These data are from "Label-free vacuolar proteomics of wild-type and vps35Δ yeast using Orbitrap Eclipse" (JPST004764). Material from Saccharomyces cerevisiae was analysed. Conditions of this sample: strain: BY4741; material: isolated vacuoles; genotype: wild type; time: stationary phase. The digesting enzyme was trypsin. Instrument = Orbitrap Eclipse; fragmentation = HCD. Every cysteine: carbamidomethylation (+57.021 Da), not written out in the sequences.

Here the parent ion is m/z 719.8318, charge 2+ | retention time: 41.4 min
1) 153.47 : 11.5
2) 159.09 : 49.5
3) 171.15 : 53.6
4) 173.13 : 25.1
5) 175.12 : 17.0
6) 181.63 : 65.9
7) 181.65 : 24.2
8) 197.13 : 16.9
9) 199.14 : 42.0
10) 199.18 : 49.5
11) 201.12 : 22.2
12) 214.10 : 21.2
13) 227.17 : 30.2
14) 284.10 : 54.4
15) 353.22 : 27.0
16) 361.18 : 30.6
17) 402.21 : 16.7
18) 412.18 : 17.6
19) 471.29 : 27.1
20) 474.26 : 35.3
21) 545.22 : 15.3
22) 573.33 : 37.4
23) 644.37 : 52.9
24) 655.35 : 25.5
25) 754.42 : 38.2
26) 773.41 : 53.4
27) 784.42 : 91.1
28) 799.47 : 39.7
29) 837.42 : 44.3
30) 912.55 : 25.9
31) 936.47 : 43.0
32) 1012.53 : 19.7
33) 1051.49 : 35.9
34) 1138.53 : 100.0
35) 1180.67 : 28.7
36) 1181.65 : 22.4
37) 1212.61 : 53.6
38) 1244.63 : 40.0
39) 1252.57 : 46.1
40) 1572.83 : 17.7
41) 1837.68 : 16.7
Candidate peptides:
1) WNSDYEAVIADR (99%)
Error: -2.4 ppm | Bonds covered: 10 of 11 | Organism: Saccharomyces cerevisiae | Precursor neutral mass: 1437.649 Da | Stretches of unproven order: A10-D11
Peak identities: 159.09 imm W | 175.12 y1 | 284.10 b2-NH3 | 361.18 y3 | 474.26 y4 | 573.33 y5 | 644.37 y6 | 773.41 y7 | 936.47 y8 | 1051.49 y9 | 1138.53 y10 | 1252.57 y11
Further peaks fit a co-eluting peptide: LIAELDPSEPNLK, charge 2, m/z 719.89; its peaks: 227.17 b2 | 471.29 y4 | 784.42 y7 | 1012.53 y9 | 1212.61 y11